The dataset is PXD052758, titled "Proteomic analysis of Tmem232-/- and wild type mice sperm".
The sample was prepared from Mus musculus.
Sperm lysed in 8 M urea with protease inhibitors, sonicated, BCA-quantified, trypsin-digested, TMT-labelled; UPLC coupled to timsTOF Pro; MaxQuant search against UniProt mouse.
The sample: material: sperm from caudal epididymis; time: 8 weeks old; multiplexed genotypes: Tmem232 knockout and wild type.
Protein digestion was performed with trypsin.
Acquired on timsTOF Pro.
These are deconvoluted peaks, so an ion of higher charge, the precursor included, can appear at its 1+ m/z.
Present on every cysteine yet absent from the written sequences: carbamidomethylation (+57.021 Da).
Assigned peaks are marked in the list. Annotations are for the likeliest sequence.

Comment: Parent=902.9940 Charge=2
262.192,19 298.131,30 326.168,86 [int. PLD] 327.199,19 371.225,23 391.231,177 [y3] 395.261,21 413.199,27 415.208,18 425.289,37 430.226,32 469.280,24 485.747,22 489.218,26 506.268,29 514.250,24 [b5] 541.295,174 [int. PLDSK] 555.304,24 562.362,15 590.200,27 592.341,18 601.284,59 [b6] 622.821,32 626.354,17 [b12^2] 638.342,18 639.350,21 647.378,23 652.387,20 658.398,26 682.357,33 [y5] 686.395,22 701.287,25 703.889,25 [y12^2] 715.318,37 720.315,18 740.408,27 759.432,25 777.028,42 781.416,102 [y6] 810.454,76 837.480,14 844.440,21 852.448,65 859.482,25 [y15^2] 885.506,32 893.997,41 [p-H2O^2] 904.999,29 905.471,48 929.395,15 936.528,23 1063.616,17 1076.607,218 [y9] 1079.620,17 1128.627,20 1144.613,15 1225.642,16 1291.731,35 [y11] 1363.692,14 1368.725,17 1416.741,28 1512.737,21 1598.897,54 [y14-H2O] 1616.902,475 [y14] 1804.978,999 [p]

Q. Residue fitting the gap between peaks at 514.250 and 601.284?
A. The gap amounts to 87.034; the matching residue is serine (S) at residue mass 87.032.

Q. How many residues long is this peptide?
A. It has 16 residues.

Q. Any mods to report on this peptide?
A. No, there is none to report.

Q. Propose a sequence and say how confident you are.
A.
* STPLDSKPVVVQYPFK - confident

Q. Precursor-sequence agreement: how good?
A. The calculated m/z equals 902.9958; accordingly, the error equals -2.0 ppm.